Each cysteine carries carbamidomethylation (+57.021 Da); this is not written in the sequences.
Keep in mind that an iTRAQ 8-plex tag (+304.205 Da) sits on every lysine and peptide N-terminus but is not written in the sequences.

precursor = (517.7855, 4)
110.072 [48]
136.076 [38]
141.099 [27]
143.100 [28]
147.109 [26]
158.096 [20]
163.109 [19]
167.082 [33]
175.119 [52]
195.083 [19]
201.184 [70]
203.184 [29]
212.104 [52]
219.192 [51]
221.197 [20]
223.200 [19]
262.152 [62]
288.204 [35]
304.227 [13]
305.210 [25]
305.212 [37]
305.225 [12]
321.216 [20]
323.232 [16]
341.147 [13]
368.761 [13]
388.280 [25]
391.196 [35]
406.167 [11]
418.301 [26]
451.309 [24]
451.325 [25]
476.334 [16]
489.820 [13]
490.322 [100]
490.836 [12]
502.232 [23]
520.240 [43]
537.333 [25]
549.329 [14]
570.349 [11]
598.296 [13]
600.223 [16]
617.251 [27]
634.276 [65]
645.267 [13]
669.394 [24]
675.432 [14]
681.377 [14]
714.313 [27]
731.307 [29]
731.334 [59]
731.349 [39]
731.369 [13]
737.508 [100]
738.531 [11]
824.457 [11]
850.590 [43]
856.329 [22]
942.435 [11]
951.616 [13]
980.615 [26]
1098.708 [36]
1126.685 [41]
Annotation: 175.119 [y1]; 262.152 [y2]; 391.196 [y3]; 520.240 [y4]; 634.276 [y5]; 731.334 [y6]; 942.435 [y8]; 737.508 [b1]; 850.590 [b2]; 490.322 [b3++]; 1126.685 [b4]; 669.394 [b6++]; 158.096 [y1-NH3]; 502.232 [y4-H2O]; 617.251 [y5-NH3]; 714.313 [y6-NH3]; 951.616 [a3]; 1098.708 [a4]; 341.147 [PNE internal]; 305.212 [whole tag]
Best hit: KIEFPNPNEESR (99%)
Error: -3.9 ppm
Backbone bonds with an ion: 10 of 11
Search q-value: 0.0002
Observed mass: 2067.113 Da

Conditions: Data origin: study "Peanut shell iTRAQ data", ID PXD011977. Organism(s): Arachis hypogaea. Sample conditions: run type: fraction series; material: shell; extract: high-pH reversed-phase peptide fraction; itraq channels: mixed treatment conditions. Enzymatic digestion was performed using trypsin. For these measurements the instrument was TripleTOF 5600.